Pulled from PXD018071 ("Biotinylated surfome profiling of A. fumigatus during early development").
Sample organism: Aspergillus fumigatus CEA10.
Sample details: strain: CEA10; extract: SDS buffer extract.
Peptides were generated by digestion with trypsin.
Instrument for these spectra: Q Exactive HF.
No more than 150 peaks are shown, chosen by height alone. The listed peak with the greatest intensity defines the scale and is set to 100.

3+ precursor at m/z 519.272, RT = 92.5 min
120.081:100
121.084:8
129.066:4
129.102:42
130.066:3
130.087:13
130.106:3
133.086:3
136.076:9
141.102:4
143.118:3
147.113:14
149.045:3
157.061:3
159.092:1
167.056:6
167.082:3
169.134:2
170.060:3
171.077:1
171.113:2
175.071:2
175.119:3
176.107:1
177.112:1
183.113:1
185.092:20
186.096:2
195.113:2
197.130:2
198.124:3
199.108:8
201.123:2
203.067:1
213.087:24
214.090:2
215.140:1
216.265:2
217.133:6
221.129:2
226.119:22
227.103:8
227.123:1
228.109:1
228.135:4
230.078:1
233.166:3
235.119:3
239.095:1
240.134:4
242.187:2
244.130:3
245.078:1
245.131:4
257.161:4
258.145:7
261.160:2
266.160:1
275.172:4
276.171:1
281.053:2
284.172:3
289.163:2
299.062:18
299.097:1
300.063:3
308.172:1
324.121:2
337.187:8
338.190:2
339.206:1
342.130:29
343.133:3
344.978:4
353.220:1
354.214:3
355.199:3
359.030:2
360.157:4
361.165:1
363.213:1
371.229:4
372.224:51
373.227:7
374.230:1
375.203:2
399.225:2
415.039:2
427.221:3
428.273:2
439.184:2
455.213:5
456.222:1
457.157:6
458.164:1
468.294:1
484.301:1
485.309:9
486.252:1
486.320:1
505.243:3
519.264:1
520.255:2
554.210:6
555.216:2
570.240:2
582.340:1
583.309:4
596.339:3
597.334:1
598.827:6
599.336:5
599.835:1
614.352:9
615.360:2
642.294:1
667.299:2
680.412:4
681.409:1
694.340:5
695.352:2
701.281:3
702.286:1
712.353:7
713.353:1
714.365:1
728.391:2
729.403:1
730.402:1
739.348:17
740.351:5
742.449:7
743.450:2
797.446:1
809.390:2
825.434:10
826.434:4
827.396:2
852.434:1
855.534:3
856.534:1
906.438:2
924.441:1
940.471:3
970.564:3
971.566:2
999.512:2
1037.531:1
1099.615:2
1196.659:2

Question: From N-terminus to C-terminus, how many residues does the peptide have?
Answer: 13 residues long.

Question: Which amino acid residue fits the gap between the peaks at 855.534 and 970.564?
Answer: The gap comes to 115.030. The residue that fits is aspartate (D), residue mass 115.027.

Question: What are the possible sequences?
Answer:
- FPDPEDLKEIPQK: 99%

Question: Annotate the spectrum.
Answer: y_1 at 147.113 | y_2 at 275.172 | y_3 at 372.224 | y_4 at 485.309 | y_5 at 614.352 | y_6 at 742.449 | y_7 at 855.534 | y_7 2+ at 428.273 | y_8 at 970.564 | y_9 at 1099.615 | y_10 at 1196.659 | y_10 2+ at 598.827 | b_2 at 245.131 | b_3 at 360.157 | b_6 at 701.281 | y_1-H2O at 129.102 | y_1-NH3 at 130.087 | y_2-H2O at 257.161 | y_2-NH3 at 258.145 | y_3-H2O at 354.214 | y_3-NH3 at 355.199 | y_5-H2O at 596.339 | y_5-NH3 at 597.334 | y_6-NH3 2+ at 363.213 | b_8-H2O at 924.441 | a_2 at 217.133 | int. DPE-H2O at 324.121 | int. IPQ at 339.206 | int. DPE at 342.130 | int. LKE-H2O at 353.220 | int. LKE at 371.229 | int. PDPE at 439.184 | int. PEDL at 455.213 | int. DPED at 457.157 | int. PDPED at 554.210 | int. PEDLK at 583.309 | int. PDPEDL at 667.299 | int. PEDLKE at 712.353 | imm F at 120.081 | imm F isotope at 121.084 | y_1-H2O isotope at 130.106 | int. DPE isotope at 343.133 | y_3 isotope at 373.227 | y_3 2nd isotope at 374.230 | int. DPED isotope at 458.164 | int. PDPED isotope at 555.216 | y_5 isotope at 615.360 | b_6 isotope at 702.286 | int. PEDLKE isotope at 713.353 | y_6 isotope at 743.450 | y_7 isotope at 856.534 | y_8 isotope at 971.566

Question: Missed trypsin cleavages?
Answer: missed=1; after K8.

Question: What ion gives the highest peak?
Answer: The signal at m/z 120.081 is annotated imm F: the immonium ion of phenylalanine.

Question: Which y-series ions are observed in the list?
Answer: y1, y2, y3, y4, y5, y6, y7, y8, y9 and y10.

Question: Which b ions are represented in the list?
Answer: b2, b3 and b6.